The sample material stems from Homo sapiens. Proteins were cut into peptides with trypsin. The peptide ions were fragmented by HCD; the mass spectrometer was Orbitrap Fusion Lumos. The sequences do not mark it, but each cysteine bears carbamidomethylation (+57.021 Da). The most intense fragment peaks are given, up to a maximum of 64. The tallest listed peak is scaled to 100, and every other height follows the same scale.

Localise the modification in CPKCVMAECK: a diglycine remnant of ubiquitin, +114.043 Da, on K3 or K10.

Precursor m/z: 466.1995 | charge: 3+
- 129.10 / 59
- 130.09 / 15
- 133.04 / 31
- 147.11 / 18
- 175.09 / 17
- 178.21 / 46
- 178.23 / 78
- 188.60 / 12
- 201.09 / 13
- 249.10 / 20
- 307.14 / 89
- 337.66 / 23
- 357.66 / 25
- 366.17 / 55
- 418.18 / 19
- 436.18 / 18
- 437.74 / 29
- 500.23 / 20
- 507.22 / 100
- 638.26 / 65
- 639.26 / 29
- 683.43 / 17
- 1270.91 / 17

K3 fits y2+ at 307.14, y4+ at 507.22 and y5+ at 638.26; the alternative, K10, fails to. The residue carrying it is K3: CPK[GG]CVMAECK.

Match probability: 0.99
Assignments: 507.22 y4+, 307.14 y2+, 638.26 y5+, 129.10 y1-H2O+, 133.04 a1+, 500.23 b3+, 418.18 y3-H2O+, 436.18 y3+, 147.11 y1+, 130.09 y1-NH3+, 201.09 internal AE